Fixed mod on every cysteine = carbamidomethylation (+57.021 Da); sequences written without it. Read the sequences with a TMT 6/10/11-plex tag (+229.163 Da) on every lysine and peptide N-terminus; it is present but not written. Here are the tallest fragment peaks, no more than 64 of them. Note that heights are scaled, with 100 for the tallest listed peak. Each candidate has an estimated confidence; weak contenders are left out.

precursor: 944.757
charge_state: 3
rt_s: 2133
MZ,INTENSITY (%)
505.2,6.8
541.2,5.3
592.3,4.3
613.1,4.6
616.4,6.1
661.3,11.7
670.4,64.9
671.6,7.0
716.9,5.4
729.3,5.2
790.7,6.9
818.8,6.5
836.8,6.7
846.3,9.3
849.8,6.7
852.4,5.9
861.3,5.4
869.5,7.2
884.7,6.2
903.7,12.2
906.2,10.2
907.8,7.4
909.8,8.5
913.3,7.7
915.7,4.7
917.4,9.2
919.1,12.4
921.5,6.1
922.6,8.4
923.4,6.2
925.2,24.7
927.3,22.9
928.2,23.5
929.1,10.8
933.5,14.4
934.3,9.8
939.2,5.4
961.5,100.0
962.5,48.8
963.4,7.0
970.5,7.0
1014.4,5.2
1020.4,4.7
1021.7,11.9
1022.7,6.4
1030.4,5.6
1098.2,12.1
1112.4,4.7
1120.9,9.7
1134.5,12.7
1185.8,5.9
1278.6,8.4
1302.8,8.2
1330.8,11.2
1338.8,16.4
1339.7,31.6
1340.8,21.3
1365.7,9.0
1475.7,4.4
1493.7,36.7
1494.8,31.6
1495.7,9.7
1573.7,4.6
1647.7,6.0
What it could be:
1. PGSGSSSGSSNSGSQPGSHPGSQSGSGER: fairly confident, 90%
Molecular formula: C106[13C]4H175N38[15N]O49
Theoretical neutral mass: 2831.2505 Da
Cleavages seen: 11 of 28
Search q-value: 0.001
Source protein: Mitogen-activated protein kinase kinase kinase kinase 4 (MAP4K4, O95819)
Residues: 675-703
Species: Homo sapiens
Observed mass: 2831.249 Da
Interpreted peaks:
mz,ion
505.2,y5
592.3,y6
661.3,y14-H2O++
670.4,y14++
846.3,b8
849.8,y18++
933.5,b9
934.3,b9 iso1
961.5,y10
962.5,y10 iso1
1020.4,b10
1120.9,b23++
1134.5,b11
1278.6,b13
1339.7,y14
1340.8,y14 iso1
1365.7,b14
1475.7,b15-H2O
1493.7,b15
1494.8,b15 iso1
1573.7,b16-NH3
1647.7,b17

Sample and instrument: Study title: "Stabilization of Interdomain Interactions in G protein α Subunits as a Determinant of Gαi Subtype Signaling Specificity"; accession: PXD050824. Origin (species): Homo sapiens. On-bead tryptic digestion of proximity-labeled proteins, TMT 11-plex labeling, high-pH reversed-phase fractionation into eight fractions; nanoLC C18 50 cm, Orbitrap Fusion with multinotch SPS-MS3 quantitation. Digestion was done with trypsin. The peptide ions were fragmented by CID; the mass spectrometer was Orbitrap Fusion. Low-resolution MS/MS; allow 0.5 m/z on fragment masses.